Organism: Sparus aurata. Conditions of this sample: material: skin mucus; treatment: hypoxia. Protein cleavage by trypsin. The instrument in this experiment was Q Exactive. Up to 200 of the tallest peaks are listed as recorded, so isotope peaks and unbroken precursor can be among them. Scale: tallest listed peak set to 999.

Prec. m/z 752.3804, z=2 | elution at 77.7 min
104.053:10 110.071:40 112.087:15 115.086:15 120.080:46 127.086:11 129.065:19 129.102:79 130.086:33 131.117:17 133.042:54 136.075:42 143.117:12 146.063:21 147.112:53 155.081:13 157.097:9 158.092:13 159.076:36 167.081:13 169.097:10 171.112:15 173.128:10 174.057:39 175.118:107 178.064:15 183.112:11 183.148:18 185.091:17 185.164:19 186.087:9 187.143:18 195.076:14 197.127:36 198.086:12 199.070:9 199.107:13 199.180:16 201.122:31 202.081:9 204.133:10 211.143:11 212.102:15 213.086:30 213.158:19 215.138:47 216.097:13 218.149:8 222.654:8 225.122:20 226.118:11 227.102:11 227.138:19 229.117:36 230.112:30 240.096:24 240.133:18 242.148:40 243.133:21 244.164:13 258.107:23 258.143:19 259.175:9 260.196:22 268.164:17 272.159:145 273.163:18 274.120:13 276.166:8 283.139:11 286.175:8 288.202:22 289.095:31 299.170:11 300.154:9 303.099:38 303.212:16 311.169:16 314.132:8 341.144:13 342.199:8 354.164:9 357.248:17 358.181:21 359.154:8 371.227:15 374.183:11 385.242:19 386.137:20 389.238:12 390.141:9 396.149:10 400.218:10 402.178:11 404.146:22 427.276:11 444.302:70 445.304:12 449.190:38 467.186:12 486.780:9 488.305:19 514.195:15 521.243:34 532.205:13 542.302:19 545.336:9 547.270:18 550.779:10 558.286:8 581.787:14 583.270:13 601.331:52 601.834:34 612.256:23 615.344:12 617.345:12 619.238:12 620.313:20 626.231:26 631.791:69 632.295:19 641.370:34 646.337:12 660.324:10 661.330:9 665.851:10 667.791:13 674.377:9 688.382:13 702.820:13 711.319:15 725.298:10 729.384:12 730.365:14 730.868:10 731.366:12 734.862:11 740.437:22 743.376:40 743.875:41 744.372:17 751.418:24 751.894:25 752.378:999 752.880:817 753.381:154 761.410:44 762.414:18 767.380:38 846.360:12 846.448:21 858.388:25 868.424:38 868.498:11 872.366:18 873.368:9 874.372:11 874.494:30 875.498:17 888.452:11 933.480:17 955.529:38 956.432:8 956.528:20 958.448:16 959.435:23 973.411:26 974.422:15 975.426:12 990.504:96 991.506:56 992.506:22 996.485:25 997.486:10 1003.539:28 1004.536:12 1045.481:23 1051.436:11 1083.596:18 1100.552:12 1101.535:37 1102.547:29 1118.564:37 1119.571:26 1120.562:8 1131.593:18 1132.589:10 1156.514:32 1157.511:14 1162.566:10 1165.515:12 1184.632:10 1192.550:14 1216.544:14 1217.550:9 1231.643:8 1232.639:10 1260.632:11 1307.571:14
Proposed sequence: [+42.0106]-METQSQVVDRLR
Posterior probability: 99%
Alternatives: -
Modified residues: acetylation on the N-terminus
Molecular formula: C61H106N20O22S
Precursor mass error: -3.2 ppm
Matched intensity: 46%
Backbone bonds with an ion: 9 of 11
Organism: Sparus aurata
Neutral mass: 1502.746 Da
Peak annotations: {"104.053": "imm(M)", "112.087": "imm(R-NH3)", "146.063": "a1", "158.092": "y1-NH3", "174.057": "b1", "175.118": "y1", "288.202": "y2", "303.099": "b2", "341.144": "int ETQ-H2O", "359.154": "int ETQ", "386.137": "b3-H2O", "404.146": "b3", "427.276": "y3-NH3", "444.302": "y3", "445.304": "y3 iso1", "486.780": "y8²⁺", "514.195": "b4-H2O", "532.205": "b4", "542.302": "y4-NH3", "601.331": "y10²⁺", "601.834": "y10²⁺ iso1", "619.238": "b5", "641.370": "y5-NH3", "665.851": "y11²⁺", "740.437": "y6-NH3", "743.376": "precursor-H2O²⁺", "743.875": "precursor-H2O²⁺ iso1", "744.372": "precursor-H2O²⁺ iso2", "752.378": "precursor²⁺", "752.880": "precursor²⁺ iso1", "753.381": "precursor²⁺ iso2", "846.360": "b7", "868.498": "y7-NH3", "955.529": "y8-NH3", "956.528": "y8-NH3 iso1", "1184.632": "y10-NH3"}
Apparently also in the isolation window: TPDFSNDNPLETR/2 at m/z 753.35, with b2 199.107, y2 276.166, b3 314.132, y5 615.344, y6 729.384, y8 958.448, y9 1045.481, y10 1192.550, y11 1307.571